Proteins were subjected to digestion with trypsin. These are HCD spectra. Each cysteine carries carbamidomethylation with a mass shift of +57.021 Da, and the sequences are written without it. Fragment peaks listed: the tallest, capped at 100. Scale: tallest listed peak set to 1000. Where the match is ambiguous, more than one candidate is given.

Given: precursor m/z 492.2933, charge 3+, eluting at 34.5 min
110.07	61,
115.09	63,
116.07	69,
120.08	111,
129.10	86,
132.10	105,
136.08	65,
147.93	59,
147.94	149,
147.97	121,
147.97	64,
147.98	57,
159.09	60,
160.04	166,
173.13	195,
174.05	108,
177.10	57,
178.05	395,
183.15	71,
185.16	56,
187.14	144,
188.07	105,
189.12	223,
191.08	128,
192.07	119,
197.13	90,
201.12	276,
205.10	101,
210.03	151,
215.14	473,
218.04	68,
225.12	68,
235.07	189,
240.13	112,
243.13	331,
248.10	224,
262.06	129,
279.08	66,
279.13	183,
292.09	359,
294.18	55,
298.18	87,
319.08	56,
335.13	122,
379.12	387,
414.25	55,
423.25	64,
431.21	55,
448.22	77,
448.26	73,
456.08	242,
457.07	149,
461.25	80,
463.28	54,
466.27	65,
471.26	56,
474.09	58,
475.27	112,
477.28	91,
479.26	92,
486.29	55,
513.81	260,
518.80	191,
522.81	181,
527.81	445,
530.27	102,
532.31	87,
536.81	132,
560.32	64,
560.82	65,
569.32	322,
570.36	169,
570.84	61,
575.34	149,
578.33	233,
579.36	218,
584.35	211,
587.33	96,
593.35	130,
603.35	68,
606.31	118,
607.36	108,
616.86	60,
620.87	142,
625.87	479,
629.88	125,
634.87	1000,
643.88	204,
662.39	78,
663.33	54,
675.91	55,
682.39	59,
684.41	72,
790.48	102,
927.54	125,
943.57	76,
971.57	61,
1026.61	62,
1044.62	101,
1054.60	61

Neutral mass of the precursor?
Multiplying (m/z − 1.00728) by 3 gives a neutral mass of 1473.858 Da.

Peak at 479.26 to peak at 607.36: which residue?
A residue mass of 128.09, that of lysine (K), matches the observed gap of 128.10.

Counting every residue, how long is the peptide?
A total of 14 residues.

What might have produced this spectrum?
EIVHKPGPITLTVA
Confidence in the match: almost certain

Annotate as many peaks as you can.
[(634.87, "b12-18(2+)"), (215.14, "a2"), (527.81, "b10-18(2+)"), (243.13, "b2"), (189.12, "y2"), (579.36, "a5"), (584.35, "b11-18(2+)"), (643.88, "b12(2+)"), (536.81, "b10(2+)"), (593.35, "b11(2+)"), (240.13, "b4(2+)"), (607.36, "b5"), (479.26, "b4"), (477.28, "b9-18(2+)"), (461.25, "b4-18"), (943.57, "a9"), (684.41, "b13-18(2+)"), (225.12, "b2-18"), (466.27, "int PGPIT"), (971.57, "b9"), (110.07, "imm. H"), (1054.60, "b10-18"), (486.29, "b9(2+)")]

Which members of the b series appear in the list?
b2, b4, b5, b9, b10, b11 and b12.

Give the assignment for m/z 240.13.
The peak at m/z 240.13 is the ion b4(2+), which here means the first 4 residues (EIVH), charge 2+.